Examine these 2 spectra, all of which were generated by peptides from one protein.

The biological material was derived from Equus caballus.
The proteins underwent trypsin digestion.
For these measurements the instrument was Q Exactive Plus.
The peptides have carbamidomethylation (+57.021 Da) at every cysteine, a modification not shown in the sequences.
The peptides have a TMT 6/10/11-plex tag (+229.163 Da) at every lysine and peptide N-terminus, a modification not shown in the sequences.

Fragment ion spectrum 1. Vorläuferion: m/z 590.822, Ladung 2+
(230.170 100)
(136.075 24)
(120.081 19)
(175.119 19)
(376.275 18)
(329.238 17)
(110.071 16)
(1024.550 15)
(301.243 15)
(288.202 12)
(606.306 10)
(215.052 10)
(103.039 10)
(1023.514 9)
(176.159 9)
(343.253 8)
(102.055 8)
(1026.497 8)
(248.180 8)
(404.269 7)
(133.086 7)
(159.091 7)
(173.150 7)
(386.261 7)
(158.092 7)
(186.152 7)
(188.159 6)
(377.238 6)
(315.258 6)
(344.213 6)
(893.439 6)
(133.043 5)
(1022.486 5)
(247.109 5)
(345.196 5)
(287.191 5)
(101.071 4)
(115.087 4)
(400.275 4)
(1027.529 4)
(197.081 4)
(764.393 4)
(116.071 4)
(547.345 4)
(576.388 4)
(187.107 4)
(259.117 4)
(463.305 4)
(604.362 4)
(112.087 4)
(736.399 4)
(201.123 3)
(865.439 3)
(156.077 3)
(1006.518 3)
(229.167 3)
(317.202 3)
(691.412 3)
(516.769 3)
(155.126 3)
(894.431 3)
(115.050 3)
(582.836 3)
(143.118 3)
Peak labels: 175.119: y1 +R, 288.202: y2 +L, 287.191: b1 +G, 400.275: b2 +L, 547.345: b3 +F, 604.362: b4 +G, 764.393: b5 +C, 893.439: b6 +E, 1006.518: b7 +L, 158.092: y1-17, 736.399: a5, 865.439: a6, 102.055: E immonium, 112.087: R-17 immonium, 120.081: F immonium, 133.043: C(cam) immonium, 230.170: cleaved tag
Peptide call: GLFGCELR - firm

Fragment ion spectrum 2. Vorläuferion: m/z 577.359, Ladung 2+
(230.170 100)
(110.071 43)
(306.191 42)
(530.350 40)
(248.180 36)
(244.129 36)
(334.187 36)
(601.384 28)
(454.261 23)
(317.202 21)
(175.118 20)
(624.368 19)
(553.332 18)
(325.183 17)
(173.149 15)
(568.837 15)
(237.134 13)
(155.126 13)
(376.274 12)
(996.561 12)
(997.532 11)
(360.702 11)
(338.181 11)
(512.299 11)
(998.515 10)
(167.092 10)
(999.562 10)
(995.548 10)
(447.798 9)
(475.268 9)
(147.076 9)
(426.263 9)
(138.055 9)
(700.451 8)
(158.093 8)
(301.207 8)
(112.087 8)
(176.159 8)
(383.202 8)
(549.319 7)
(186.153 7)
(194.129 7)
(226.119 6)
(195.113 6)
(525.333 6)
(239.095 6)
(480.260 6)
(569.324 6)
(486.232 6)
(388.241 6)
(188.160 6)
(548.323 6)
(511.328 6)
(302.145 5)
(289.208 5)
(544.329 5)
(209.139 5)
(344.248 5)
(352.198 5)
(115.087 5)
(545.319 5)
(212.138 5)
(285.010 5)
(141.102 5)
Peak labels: 376.274: y1 +K, 530.350: y3 +PG, 601.384: y4 +A, 700.451: y5 +V, 317.202: b1 +S, 454.261: b2 +H, 553.332: b3 +V, 624.368: b4 +A, 289.208: a1, 426.263: a2, 525.333: a3, 568.837: p-17^2, 226.119: internal APG, 110.071: H immonium, 230.170: cleaved tag
Peptide call: SHVAPGK - good

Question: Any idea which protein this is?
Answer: Zinc-alpha-2-glycoprotein (AZGP1, A0A3Q2I8Y6).

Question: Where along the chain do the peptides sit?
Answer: GLFGCELR (144-151), SHVAPGK (238-244).

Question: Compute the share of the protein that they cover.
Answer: The coverage comes to 15 of 337 residues, or 4%.